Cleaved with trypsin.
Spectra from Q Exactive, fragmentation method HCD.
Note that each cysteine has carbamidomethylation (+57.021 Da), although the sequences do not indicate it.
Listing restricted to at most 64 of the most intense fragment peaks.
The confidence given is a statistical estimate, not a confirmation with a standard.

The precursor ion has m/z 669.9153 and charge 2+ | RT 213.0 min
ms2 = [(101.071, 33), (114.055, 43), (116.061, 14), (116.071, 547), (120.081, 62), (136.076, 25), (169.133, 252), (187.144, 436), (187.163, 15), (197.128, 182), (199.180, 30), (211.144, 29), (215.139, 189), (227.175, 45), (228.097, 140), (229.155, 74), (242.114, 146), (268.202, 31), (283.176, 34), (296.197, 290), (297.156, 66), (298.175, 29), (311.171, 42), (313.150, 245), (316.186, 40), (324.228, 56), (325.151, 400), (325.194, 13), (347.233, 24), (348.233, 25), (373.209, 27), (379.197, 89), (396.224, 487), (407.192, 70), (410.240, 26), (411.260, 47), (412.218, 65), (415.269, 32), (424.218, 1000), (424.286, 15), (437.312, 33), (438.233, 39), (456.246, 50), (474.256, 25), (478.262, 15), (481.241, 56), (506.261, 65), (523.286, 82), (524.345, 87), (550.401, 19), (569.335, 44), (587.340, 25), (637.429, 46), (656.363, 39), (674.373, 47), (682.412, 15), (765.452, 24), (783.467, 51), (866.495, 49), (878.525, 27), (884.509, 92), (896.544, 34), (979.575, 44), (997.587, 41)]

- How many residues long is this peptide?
  13 residues in total.

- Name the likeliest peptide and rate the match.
  * TITSAISPLLLIP | very strong

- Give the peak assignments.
  y_1 = 116.071; a_2 = 187.144; b_2-H2O = 197.128; y_2-H2O = 211.144; b_2 = 215.139; y_2 = 229.155; b_3-H2O = 298.175; b_3 = 316.186; y_3-H2O = 324.228; internal ITSA = 373.209; internal ISPL = 411.260; y_4-H2O = 437.312; b_5-H2O = 456.246; b_5 = 474.256; internal PLLLI = 550.401; b_6-H2O = 569.335; b_6 = 587.340; b_7-H2O = 656.363; b_7 = 674.373; b_9-H2O = 866.495; b_9 = 884.509; b_10-H2O = 979.575; b_10 = 997.587

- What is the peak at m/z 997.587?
  The signal at m/z 997.587 is annotated b_10: the first 10 residues (TITSAISPLL), charge 1+.

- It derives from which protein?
  Arachidonate 5-lipoxygenase-activating protein (ALOX5AP, H0ZN92), residues 149 to 161.

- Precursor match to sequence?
  With a calculated m/z of 669.9158, the error comes to -0.7 ppm.

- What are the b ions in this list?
  b2, b3, b5, b6, b7, b9 and b10.